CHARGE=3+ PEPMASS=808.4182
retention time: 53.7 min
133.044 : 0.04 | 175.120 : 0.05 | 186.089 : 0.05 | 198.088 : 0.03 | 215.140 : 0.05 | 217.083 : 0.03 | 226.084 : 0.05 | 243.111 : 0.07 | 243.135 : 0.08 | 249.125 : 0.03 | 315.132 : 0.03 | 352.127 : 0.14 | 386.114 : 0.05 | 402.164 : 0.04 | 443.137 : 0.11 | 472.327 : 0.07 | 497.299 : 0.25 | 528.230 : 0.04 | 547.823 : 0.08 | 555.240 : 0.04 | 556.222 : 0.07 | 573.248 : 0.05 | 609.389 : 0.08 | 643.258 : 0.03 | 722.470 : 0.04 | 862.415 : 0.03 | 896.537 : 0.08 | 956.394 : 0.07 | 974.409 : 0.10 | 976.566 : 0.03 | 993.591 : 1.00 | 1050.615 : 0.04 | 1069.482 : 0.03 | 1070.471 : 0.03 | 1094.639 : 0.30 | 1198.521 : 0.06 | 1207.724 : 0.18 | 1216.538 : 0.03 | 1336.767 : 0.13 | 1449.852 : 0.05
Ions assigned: 175.12: y1; 472.33: y4; 609.39: y5; 722.47: y6; 896.54: y8; 993.59: y9; 497.30: y9^2; 1094.64: y10; 547.82: y10^2; 1207.72: y11; 1336.77: y12; 1449.85: y13; 243.11: b2; 573.25: b5; 974.41: b9; 1216.54: b11; 976.57: y9-NH3; 226.08: b2-NH3; 386.11: b3-NH3; 443.14: b4-NH3; 555.24: b5-H2O; 556.22: b5-NH3; 643.26: b6-NH3; 956.39: b9-H2O; 1069.48: b10-H2O; 1070.47: b10-NH3; 1198.52: b11-H2O; 186.09: int(GQ); 215.14: int(LT); 217.08: int(SE); 243.14: int(LE); 315.13: int(EGQ); 402.16: int(SEGQ); 133.04: imm(C(cam))
Candidate sequences:
1) QNC[+57.0215]GLSEGQLELTPSSLHALIR (99%)
Molecular formula: C102H171N31O35S; Calculated monoisotopic mass: 2422.2275 Da; Matched intensity: 92%; Bond coverage: 12 of 21; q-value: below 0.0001; Source protein: Lon protease homolog, mitochondrial (LOC113493795, A0A7E5VH18); Position in protein: 684-705; Organism: Trichoplusia ni

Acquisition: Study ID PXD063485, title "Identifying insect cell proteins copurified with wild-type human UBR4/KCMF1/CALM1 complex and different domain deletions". The material is from Trichoplusia ni. Conditions of this sample: strain: High Five cells; material: purified recombinant human UBR4/KCMF1/CALM1 complex with copurified insect proteins; extract: HisTrap affinity and size-exclusion purification. The proteins had been digested by trypsin. Fragment spectra were generated by HCD and measured on Orbitrap Exploris 480.